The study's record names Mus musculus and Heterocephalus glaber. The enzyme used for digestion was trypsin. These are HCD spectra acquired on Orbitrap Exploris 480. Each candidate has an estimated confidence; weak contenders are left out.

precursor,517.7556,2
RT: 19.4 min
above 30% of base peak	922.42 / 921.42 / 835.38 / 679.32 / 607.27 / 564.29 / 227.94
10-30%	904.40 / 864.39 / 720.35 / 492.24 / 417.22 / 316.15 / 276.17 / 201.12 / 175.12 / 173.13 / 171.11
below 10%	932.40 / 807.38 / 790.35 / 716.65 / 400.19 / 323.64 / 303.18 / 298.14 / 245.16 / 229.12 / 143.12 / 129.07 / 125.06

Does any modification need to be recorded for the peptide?
No, there is none to report.

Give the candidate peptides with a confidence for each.
LGGQDFNQR 99%

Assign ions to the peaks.
y1 = 175.12; y2 = 303.18; y3 = 417.22; y4 = 564.29; y5 = 679.32; y6 = 807.38; y7 = 864.39; y8 = 921.42; b2 = 171.11; y3-NH3 = 400.19; y6-NH3 = 790.35; y8-NH3 = 904.40; a2 = 143.12